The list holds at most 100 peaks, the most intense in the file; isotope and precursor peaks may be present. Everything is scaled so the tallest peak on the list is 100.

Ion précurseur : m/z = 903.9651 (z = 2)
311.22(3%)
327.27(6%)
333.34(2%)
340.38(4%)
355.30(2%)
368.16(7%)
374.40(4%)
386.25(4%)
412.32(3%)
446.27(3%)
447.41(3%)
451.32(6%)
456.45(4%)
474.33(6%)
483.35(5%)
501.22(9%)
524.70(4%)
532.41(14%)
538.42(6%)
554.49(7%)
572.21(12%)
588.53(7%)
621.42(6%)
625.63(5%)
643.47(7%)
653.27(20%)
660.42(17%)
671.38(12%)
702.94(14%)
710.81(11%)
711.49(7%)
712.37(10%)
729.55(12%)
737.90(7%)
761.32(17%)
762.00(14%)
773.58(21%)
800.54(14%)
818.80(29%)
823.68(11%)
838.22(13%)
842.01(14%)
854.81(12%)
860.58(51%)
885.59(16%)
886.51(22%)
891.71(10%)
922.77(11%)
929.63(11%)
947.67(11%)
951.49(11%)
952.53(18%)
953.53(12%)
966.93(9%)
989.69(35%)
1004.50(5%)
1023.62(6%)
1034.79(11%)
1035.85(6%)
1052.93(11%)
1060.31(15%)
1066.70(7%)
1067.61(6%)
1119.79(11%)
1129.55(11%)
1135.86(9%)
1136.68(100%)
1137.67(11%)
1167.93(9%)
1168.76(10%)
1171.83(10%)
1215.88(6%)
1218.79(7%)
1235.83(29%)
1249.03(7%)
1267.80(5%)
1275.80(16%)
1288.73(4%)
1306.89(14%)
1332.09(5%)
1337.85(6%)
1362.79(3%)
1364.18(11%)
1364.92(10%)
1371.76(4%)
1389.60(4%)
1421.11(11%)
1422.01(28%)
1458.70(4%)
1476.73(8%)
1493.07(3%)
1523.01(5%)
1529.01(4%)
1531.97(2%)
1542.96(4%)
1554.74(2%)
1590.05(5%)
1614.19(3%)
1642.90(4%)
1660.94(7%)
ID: AGSAVDAVFESIQNSLAK (confidence 99%)
Molecular formula: C78H127N21O28; Theoretical neutral mass: 1805.9159 Da; Bond coverage: 12 of 17; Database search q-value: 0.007; Source protein: DNA-binding protein HU (hup, Q99U17); Location: 21-38; Organism: Staphylococcus aureus; Termini: one end was not made by the enzyme
Annotated peaks:
y5: 532.41
y6 +Q: 660.42
y7 +I: 773.58
y8 +S: 860.58
y9 +E: 989.69
y10 +F: 1136.68
y11 +V: 1235.83
y12 +A: 1306.89
y13 +D: 1422.01
y13++: 711.49
y14++ +V: 761.32
b5: 386.25
b6 +D: 501.22
b8 +AV: 671.38
b10 +FE: 947.67
b13 +SIQ: 1275.80
b15 +NS: 1476.73
b16 +L: 1590.05
y11-NH3: 1218.79
y12-H2O: 1288.73
b6-H2O: 483.35
b7-H2O: 554.49
b9-H2O: 800.54
b10-H2O: 929.63
b14-H2O: 1371.76
b17-H2O: 1642.90
y10-NH3 or a12: 1119.79
y10 isotope: 1137.67

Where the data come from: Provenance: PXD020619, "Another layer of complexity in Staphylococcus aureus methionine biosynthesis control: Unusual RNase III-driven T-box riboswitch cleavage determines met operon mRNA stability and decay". Source species: Staphylococcus aureus subsp. aureus str. Newman. Sample details: strain: Newman; material: cells; medium: chemically defined medium without methionine; treatment: methionine addition after methionine deprivation; dose: 10 mM methionine. The digesting enzyme was trypsin. Fragments were measured at unit resolution, so match them within 0.5 m/z.